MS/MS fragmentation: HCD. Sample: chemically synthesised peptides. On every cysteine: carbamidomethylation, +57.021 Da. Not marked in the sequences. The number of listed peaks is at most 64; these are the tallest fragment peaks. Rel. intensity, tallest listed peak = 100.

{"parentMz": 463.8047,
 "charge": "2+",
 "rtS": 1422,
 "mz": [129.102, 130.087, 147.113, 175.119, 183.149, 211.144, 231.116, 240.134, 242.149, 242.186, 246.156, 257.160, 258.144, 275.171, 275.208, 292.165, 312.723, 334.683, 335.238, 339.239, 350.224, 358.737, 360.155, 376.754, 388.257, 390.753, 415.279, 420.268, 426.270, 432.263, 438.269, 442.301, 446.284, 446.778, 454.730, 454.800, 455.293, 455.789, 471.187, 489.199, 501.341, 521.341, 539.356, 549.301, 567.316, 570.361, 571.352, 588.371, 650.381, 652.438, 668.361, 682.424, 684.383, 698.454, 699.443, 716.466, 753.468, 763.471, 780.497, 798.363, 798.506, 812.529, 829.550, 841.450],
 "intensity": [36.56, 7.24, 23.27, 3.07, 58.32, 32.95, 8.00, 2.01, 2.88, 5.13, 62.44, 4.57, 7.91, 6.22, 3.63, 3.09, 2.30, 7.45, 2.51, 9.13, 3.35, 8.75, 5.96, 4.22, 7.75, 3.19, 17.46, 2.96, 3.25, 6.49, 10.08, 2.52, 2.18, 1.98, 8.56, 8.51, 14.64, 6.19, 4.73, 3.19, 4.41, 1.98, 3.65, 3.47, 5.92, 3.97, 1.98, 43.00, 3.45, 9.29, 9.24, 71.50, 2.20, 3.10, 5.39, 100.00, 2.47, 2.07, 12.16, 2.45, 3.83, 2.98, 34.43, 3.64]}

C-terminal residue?
Lysine (K)

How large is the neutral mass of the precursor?
First m/z − 1.00728, then × 2: 925.595 Da.

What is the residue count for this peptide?
Residue count: 8.

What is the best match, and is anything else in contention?
- PLKSILQK: 99%

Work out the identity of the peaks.
129.102 y1-H2O, 130.087 y1-NH3, 147.113 y1, 183.149 a2, 211.144 b2, 242.149 int(LQ), 242.186 int(LK), 257.160 y2-H2O, 258.144 y2-NH3, 275.171 y2, 339.239 b3, 350.224 y6-NH3++, 358.737 y6++, 388.257 y3, 390.753 b7++, 415.279 y7++, 426.270 b4, 442.301 int(LKSI), 454.800 precursor-H2O++, 455.293 precursor-NH3++, 501.341 y4, 521.341 b5-H2O, 539.356 b5, 570.361 y5-H2O, 588.371 y5, 652.438 b6, 698.454 y6-H2O, 699.443 y6-NH3, 716.466 y6, 763.471 b7-NH3, 780.497 b7, 812.529 y7-NH3, 829.550 y7

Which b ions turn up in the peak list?
b2, b3, b4, b5, b6 and b7.

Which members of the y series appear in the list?
y1, y2, y3, y4, y5, y6 and y7.

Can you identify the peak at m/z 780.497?
Assignment for m/z 780.497: b7, i.e. the first 7 residues (PLKSILQ), charge 1+.

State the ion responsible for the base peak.
The ion y6 gives the peak at m/z 716.466; it corresponds to the last 6 residues (KSILQK), charge 1+.